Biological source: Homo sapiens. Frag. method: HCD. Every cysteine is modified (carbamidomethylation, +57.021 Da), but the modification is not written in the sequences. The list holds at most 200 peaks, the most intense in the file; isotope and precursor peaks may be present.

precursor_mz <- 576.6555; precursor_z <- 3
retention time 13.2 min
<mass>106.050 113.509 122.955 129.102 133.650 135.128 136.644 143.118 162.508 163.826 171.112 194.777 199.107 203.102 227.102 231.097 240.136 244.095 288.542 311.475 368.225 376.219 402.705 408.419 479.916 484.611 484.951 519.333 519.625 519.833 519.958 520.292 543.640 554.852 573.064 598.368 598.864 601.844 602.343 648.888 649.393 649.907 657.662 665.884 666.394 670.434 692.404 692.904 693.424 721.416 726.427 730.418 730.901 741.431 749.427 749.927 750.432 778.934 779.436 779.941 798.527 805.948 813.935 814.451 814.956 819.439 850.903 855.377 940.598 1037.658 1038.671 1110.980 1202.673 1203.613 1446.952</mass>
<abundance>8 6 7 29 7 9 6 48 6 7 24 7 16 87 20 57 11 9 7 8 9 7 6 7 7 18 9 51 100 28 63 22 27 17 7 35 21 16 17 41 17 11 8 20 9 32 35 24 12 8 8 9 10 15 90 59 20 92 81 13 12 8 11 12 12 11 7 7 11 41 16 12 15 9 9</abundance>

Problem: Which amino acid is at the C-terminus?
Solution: That is alanine (A).

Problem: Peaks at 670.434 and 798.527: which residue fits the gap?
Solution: The gap is 128.093, which matches lysine (K), residue mass 128.095.

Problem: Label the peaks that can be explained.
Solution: y6 (670.434), y7 +K (798.527), y9 +AA (940.598), y10 +P (1037.658), y10++ (519.333), y11++ +A (554.852), y12++ +S (598.368), y13++ +T (648.888), y14++ +S (692.404), y15++ +N (749.427), y16++ +E (813.935), b2 +TE (231.097), a2 (203.102), APA internal (240.136), PAAK internal (368.225), y10++ M+1 (519.833), y12++ M+1 (598.864), y13++ M+1 (649.393), y14++ M+1 (692.904), y15++ M+1 (749.927), y15++ M+2 (750.432)

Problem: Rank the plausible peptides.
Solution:
* TENSTSAPAAKPKRAKA (0.90)

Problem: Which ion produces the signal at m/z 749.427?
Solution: m/z 749.427 is y15++: the last 15 residues (NSTSAPAAKPKRAKA), charge 2+.

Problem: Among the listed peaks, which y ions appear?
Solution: y6, y7, y9, y10, y11, y12, y13, y14, y15 and y16.